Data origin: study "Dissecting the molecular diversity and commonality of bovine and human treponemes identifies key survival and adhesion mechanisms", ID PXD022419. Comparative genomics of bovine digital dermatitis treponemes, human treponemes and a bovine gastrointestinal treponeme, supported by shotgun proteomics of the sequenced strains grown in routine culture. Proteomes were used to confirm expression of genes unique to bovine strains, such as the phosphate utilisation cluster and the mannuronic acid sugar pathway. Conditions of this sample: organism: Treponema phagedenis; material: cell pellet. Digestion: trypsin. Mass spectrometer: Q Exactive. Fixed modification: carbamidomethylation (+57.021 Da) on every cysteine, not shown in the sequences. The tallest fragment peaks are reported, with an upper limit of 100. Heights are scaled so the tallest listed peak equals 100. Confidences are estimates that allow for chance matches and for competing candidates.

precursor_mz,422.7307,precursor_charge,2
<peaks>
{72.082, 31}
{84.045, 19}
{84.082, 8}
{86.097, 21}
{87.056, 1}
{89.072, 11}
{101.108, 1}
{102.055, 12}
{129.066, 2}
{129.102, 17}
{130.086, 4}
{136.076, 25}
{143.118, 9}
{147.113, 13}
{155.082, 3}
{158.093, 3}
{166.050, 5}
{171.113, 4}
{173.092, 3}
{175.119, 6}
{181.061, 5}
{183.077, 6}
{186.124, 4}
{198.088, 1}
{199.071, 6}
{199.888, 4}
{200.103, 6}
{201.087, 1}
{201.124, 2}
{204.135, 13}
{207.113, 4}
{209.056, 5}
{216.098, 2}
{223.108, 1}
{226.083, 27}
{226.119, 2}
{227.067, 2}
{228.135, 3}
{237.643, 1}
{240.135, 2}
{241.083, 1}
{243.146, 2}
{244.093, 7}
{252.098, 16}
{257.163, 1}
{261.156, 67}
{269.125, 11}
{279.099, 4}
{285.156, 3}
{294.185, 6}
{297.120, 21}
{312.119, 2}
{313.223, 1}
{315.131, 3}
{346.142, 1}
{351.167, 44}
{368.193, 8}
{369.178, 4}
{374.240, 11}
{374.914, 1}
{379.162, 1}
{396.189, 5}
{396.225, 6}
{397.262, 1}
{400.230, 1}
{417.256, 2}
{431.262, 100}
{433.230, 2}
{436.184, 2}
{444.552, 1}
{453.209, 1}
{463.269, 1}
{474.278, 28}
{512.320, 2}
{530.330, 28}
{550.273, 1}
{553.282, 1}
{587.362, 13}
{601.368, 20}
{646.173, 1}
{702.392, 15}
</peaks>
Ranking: {"ENAVGIGGK": "very high, 99%"}
Mods: none | Monoisotopic mass: 843.4450 Da | Error: +2.1 ppm | Intensity explained: 62% | Backbone bonds with an ion: 7 of 8
Marked peaks: V immonium (72.082) | E-H2O immonium (84.045) | K-NH3 immonium (84.082) | L/I immonium (86.097) | N immonium (87.056) | K immonium (101.108) | a1 (102.055) | y1-H2O (129.102) | y1-NH3 (130.086) | internal-AV-CO (143.118) | y1 (147.113) | internal-AV (171.113) | y2-H2O (186.124) | y2 (204.135) | a2 (216.098) | b2-H2O (226.083) | b2-NH3 (227.067) | internal-AVG (228.135) | y3-H2O (243.146) | b2 (244.093) | y3 (261.156) | internal-NAV (285.156) | b3-H2O (297.120) | b3 (315.131) | y4 (374.240) | b4-H2O (396.189) | y5 (431.262) | b5-H2O (453.209) | y6 (530.330) | y7 (601.368)
Likely also present: AQEAYDIGNKR (3+, m/z 422.22): y1 (175.119) | b2 (200.103) | y3 (417.256) | y4 (474.278) | y5 (587.362) | y6 (702.392)